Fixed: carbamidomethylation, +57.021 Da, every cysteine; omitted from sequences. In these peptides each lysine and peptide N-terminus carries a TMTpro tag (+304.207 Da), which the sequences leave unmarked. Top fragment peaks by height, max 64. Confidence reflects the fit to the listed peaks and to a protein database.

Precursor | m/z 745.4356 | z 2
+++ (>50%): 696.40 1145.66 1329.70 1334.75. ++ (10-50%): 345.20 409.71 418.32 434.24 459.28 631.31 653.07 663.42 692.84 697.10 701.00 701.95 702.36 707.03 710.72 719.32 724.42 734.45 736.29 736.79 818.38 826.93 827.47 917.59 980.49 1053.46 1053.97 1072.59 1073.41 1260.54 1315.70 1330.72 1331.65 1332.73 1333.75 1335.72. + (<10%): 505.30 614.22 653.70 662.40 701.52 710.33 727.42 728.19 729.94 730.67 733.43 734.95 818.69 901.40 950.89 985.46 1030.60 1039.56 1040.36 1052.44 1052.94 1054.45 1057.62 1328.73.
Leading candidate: LSGQQVLDAVR
Confidence: 99%
Lower-ranked matches: none in contention
Elemental formula: C58[13C]7H113N17[15N]2O20
Calculated monoisotopic mass: 1488.8585 Da
Precursor mass error: -1.2 ppm
Explained intensity: 23%
Bonds covered: 7 of 10
Source protein: Adenylyl cyclase class-3 (KY5_3165c, A0A291Q9N2)
Protein positions: 671-681
Species: Streptomyces formicae
Order not fixed by the main ion series: G3-Q5, A9-V10
Ion assignments: 345.20 is y3, 418.32 is b1, 505.30 is b2, 662.40 is a4, 818.38 is b5, 917.59 is b6, 985.46 is y9, 1030.60 is b7, 1072.59 is y10, 1073.41 is y10+i, 1145.66 is b8, 1315.70 is b10

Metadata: The sample is from Streptomyces formicae. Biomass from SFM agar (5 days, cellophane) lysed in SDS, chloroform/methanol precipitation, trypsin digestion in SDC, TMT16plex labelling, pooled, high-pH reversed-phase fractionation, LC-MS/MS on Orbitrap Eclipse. Experimental condition: material: whole-cell biomass; medium: SFM agar; time: 5 days growth. Cleavage enzyme: trypsin. These are CID spectra acquired on Orbitrap Eclipse. MS2 resolution: low (0.5 m/z tolerance).